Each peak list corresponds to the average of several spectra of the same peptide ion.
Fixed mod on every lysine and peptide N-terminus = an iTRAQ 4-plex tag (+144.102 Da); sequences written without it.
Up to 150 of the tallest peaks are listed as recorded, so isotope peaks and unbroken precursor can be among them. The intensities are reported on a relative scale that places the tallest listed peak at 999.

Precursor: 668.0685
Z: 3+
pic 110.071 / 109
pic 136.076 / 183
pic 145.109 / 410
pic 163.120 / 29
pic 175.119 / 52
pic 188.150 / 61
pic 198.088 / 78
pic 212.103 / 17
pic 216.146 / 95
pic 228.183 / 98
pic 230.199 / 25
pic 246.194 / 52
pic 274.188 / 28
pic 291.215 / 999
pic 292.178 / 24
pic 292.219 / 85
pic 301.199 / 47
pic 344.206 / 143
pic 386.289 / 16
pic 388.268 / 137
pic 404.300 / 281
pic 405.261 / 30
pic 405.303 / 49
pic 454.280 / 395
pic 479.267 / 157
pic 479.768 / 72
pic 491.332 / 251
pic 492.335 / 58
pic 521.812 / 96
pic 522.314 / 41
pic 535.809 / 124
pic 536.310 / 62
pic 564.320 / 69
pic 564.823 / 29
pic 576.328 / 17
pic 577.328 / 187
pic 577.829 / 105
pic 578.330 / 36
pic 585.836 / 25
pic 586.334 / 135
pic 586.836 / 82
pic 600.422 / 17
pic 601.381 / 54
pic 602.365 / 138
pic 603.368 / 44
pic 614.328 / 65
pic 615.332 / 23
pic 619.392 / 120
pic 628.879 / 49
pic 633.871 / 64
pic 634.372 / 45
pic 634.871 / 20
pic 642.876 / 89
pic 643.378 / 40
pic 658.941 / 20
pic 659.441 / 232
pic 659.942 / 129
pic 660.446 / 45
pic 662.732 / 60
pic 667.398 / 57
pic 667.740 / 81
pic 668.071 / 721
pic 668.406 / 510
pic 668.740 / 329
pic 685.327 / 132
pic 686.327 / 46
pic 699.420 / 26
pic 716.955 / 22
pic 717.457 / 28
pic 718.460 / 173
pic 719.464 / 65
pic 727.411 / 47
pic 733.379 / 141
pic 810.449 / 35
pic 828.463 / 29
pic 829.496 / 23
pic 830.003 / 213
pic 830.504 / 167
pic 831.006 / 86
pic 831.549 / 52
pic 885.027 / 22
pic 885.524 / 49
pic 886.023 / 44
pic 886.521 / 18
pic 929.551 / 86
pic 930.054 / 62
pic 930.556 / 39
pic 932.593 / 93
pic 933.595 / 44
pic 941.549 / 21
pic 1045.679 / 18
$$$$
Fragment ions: y1 291.215, y2 404.300, y3 491.332, y4 619.392, y5 718.460, y6 831.549, y7 932.593, y8 1045.679, y9 2+ 659.441, y10 2+ 716.955, y12 2+ 830.003, b1 216.146, b2 344.206, b5 685.327, b6 2+ 479.267, b7 2+ 535.809, b8 2+ 586.334, b9 2+ 642.876, y1-NH3 274.188, y2-H2O 386.289, y4-H2O 601.381, y4-NH3 602.365, y13-H2O 2+ 885.027, y13-NH3 2+ 885.524, b8-H2O 2+ 577.328, b9-H2O 2+ 633.871, a1 188.150, precursor 3+ 668.071, int(KITI) 600.422, int(PEDK) 614.328, int(PEDKI) 727.411, int(PEDKIT) 828.463, cleaved tag 145.109, y1 M+1 292.219, y2 M+1 405.303, b6 2+ M+1 479.768, y3 M+1 492.335, b7 2+ M+1 536.310, b8-H2O 2+ M+1 577.829, b8-H2O 2+ M+2 578.330, b8 2+ M+1 586.836, y4-NH3 M+1 603.368, int(PEDK) M+1 615.332, b9-H2O 2+ M+1 634.372, b9-H2O 2+ M+2 634.871, b9 2+ M+1 643.378, y9 2+ M+1 659.942, y9 2+ M+2 660.446, precursor 3+ M+1 668.406, precursor 3+ M+2 668.740, b5 M+1 686.327, y10 2+ M+1 717.457, y5 M+1 719.464, y12 2+ M+1 830.504, y12 2+ M+2 831.006, y13-NH3 2+ M+1 886.023, y13-NH3 2+ M+2 886.521, y7 M+1 933.595
Top hit: AQPEDKITIVQSLK
ID confidence: 0.99
Molecular formula: C81[13C]9H156N21[15N]3O26; Calculated monoisotopic mass: 2001.1836 Da; Taxon: Plasmodium falciparum; Residues the ladder does not order: P3-E4

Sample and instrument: Source organism: Plasmodium falciparum. Method used for fragmentation: HCD.